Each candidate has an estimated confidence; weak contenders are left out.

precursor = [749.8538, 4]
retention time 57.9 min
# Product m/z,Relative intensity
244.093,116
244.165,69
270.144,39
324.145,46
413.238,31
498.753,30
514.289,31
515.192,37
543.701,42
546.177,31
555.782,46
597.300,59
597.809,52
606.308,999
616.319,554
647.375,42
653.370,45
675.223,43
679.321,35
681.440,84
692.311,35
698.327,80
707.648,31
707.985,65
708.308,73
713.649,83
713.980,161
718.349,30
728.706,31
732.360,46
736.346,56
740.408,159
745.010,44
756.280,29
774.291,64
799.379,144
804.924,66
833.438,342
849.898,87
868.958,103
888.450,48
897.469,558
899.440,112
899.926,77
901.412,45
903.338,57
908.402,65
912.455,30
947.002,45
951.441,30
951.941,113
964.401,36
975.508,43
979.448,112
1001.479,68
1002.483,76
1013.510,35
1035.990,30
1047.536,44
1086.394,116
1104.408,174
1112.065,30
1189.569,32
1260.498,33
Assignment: SGGDGGDEVEGSGVGAGEGETVQHFPLARPK [99%]
PTMs: none
Calculated monoisotopic mass: 2995.3908 Da
Source protein: Zinc finger and BTB domain-containing protein 10 (ZBTB10, Q96DT7)
Species: Homo sapiens
Assignments:
mz,ion
244.17,y2
681.44,y6
647.38,y11^2
740.41,y13^2
804.92,y14^2
833.44,y15^2
868.96,y16^2
897.47,y17^2
947.00,y18^2
975.51,y19^2
1047.54,y21^2
1112.07,y22^2
546.18,b7
675.22,b8
774.29,b9
903.34,b10
1104.41,b13
1260.50,b15
756.28,b9-H2O
1086.39,b13-H2O
244.09,GEG internal

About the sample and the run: This one is from Homo sapiens. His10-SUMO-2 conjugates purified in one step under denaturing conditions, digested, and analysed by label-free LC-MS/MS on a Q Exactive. Experimental condition: strain: U2OS; treatment: hydroxyurea; time: 2 h; extract: His10-SUMO-2 conjugate purification (denaturing). Protein cleavage by trypsin. Precursors were fragmented using HCD.